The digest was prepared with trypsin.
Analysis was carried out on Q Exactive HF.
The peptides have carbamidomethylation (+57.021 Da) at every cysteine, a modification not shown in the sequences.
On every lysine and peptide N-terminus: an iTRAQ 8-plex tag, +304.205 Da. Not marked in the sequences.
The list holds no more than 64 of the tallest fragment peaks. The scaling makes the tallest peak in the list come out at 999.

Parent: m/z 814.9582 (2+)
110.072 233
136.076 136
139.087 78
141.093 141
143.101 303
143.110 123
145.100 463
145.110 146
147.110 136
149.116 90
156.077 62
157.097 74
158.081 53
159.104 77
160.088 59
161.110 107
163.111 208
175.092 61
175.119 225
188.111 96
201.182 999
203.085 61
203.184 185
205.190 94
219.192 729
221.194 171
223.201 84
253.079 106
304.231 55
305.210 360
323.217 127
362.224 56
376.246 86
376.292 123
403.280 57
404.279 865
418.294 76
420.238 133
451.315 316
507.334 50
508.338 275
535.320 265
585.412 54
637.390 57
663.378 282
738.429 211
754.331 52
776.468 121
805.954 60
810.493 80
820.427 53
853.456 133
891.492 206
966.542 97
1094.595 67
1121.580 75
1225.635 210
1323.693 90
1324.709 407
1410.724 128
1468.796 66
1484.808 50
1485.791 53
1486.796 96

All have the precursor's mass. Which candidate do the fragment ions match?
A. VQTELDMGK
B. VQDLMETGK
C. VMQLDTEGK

C, which is VMQLDTEGK. Looking at matched b and y ions, we get 5 for A, 7 for B and 14 for C.

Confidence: 0.99
Labelled peaks:
cleaved tag	305.210
b1	404.279
y1	451.315
a2	507.334
y2	508.338
b2	535.320
y3	637.390
b3	663.378
y4	738.429
b4	776.468
precursor-18^2	805.954
y5	853.456
b5	891.492
y6	966.542
y7	1094.595
b7	1121.580
y8	1225.635